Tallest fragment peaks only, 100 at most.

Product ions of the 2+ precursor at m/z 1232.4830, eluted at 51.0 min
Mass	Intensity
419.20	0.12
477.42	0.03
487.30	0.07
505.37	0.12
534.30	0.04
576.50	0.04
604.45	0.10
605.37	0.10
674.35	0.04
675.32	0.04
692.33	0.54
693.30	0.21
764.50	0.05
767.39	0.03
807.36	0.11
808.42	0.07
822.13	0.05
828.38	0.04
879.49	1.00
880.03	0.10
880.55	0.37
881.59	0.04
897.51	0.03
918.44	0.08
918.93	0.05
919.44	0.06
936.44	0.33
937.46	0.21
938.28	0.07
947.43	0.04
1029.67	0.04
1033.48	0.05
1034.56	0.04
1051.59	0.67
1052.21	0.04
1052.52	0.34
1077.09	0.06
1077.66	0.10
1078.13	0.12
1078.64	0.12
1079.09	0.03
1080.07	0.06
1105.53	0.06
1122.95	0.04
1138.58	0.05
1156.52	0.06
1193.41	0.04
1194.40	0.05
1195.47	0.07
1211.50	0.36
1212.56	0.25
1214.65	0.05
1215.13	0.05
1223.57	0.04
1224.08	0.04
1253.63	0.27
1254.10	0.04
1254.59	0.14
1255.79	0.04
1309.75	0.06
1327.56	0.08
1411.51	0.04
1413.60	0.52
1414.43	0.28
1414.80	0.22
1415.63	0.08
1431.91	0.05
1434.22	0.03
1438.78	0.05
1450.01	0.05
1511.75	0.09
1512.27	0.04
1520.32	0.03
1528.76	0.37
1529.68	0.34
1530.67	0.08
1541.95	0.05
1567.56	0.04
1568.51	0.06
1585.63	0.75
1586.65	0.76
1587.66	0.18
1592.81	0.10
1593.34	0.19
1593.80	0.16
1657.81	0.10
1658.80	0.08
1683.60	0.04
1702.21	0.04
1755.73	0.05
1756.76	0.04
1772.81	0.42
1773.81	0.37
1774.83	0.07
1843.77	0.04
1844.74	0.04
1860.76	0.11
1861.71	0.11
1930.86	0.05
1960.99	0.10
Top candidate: [+304.2071]-SLVC[+57.0215]N[+0.9840]GDSDC[+57.0215]DEDSADEDR
P(correct): 95%
Could also be: none in contention
Modifications: a TMTpro tag on the N-terminus, carbamidomethylation on C4, deamidation on N5 and carbamidomethylation on C10 | Formula: C87[13C]7H147N25[15N]2O46S2 | Calculated mass: 2462.9610 Da | Error: -3.9 ppm | Matched intensity: 65% | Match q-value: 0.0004 | Precursor neutral mass: 2462.951 Da
Peak assignments: y3 419.20, y4 534.30, y5 605.37, y6 692.33, y7 807.36, y8 936.44, y10 1211.50, y12 1413.60, y14 1585.63, y16 1860.76, b2 505.37, b3 604.45, b4 764.50, b5 879.49, b7 1051.59, b8 1138.58, b9 1253.63, b12 1657.81, b13 1772.81, b15 1930.86, y6-18 674.35, y10-18 1193.41, y10-17 1194.40, y14-18 1567.56, y14-17 1568.51, y15-17 1683.60, b11-17 1511.75, b13-17 1755.73, a2 477.42, a3 576.50, b11 or y13 1528.76, p-18^2 1223.57, y6 13C 693.30, y7 13C 808.42, y8 13C 937.46, y10 13C 1212.56, y12 13C 1414.43, y14 13C 1586.65, b12 13C 1658.80, b13-17 13C 1756.76, b13 13C 1773.81, y16 13C 1861.71

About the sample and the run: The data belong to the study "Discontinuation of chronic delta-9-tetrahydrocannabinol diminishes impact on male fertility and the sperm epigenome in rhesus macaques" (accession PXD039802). The sample was sourced from Macaca mulatta. The sample: run type: fraction series; material: seminal fluid; mixed conditions: pre-THC, moderate THC, heavy THC and post-discontinuation samples plus pooled reference. Proteins were proteolysed with trypsin. Note that the instrument was Orbitrap Fusion. Expect fragment mass errors of up to 0.5 m/z.